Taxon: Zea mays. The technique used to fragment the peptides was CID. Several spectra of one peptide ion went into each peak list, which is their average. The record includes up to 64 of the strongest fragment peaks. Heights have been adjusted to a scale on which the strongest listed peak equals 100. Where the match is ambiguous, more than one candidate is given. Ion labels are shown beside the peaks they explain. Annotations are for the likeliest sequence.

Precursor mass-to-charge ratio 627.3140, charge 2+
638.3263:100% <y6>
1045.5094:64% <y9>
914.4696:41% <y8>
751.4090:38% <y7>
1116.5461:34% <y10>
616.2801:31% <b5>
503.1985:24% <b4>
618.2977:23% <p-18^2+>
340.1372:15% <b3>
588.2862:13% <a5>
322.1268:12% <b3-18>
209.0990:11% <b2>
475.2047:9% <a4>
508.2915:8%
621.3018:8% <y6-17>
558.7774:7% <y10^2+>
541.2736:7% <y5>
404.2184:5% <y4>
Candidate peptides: {"HAMYLPHTAGR": "99%"}
Formula: C55H84N18O14S | Calculated mass: 1252.6135 Da | Matched intensity: 98% | Bond coverage: 7 of 10 | Order not shown by the fragments: T8-R11